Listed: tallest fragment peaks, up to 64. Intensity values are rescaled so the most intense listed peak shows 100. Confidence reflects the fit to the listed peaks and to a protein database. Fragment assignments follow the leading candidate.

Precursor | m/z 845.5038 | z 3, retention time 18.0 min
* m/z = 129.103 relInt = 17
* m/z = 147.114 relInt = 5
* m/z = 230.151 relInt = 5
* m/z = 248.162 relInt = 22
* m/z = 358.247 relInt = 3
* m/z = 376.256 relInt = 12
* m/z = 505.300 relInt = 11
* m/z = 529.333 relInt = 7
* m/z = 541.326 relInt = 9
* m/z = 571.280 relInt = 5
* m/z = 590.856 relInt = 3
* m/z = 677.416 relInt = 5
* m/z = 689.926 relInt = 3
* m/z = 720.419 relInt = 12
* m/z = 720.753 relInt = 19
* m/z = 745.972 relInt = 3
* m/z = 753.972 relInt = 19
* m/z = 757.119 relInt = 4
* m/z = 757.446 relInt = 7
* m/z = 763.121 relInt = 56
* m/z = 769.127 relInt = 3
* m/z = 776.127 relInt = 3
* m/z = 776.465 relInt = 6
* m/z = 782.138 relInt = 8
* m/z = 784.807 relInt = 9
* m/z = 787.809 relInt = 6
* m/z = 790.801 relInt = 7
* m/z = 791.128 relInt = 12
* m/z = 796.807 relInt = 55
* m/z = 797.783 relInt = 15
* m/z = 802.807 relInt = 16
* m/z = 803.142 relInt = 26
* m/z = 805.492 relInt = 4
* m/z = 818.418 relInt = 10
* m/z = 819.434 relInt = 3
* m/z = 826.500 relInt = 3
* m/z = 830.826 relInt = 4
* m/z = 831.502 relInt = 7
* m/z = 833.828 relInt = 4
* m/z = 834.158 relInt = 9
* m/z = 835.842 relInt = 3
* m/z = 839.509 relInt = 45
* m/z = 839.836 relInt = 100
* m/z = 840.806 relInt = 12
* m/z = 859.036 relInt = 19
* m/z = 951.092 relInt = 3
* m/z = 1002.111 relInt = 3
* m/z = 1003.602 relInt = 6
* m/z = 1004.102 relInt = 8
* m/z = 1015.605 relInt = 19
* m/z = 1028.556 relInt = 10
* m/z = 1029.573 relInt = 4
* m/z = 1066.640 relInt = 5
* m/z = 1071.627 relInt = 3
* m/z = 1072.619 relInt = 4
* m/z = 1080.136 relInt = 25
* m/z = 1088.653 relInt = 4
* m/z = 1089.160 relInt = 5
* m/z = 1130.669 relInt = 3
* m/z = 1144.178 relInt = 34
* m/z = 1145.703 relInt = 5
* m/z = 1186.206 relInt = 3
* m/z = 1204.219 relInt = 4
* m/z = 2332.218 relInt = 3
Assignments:
precursor-NH3^3: 839.836
precursor-H2O^3: 839.509
b20^2: 1144.178
b19^2: 1080.136
y2: 248.162
b15^2: 859.036
b13^2: 753.972
b18^2: 1015.605
y1-H2O: 129.103
y3: 376.256
y4: 505.300
y7: 818.418
y9: 1028.556
b9^2: 541.326
y18^2 13C: 1004.102
b4: 529.333
y18^2: 1003.602
y2-H2O: 230.151
y1: 147.114
y14^2: 805.492
y19-H2O^2: 1072.619
y3-H2O: 358.247
b12^2: 689.926
b19-NH3^2: 1071.627
b17^2: 951.092
b10^2: 590.856
b21-NH3^2: 1186.206
Best hit: MKIRPLGERVVVKPLPSEEKTK
Confidence: very strong, 99%
Close rivals: none in contention
Calculated monoisotopic mass: 2533.4778 Da
Error: +4.6 ppm
Backbone bonds with an ion: 12 of 21
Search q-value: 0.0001
Precursor neutral mass: 2533.490 Da
Residues the ladder does not order: M1-R4, P5-E8, P14-L15, P16-S17

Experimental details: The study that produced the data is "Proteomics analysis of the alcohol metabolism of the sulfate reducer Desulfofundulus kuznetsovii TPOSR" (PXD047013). Taxonomy: Desulfofundulus sp. TPOSR. Sample conditions: strain: TPOSR (DSM 110707); genome: GCF_011393055.1; material: cells; treatment: lactate (20 mM) as electron donor; time: mid-exponential phase. Protein digestion was performed with trypsin. MS2 spectra: HCD, acquired on Orbitrap Exploris 480.